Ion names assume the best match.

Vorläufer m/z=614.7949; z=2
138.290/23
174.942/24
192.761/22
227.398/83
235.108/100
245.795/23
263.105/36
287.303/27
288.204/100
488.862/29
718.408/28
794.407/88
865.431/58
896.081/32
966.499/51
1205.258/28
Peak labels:
235.108: a2
263.105: b2
288.204: y2
794.407: y6
865.431: y7
966.499: y8
Peptide matches:
1. DFTAEYVDIR | 90%
Chemical formula: C55H81N13O19 | Theoretical neutral mass: 1227.5772 Da | Share of listed intensity explained: 58% | Bonds covered: 4 of 9 | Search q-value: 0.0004 | Species: Streptococcus pneumoniae

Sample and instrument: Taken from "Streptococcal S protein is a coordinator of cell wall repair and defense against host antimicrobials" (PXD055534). The sample was sourced from Streptococcus pneumoniae D39. Proteins were subjected to digestion with trypsin. Measured on Orbitrap Exploris 480.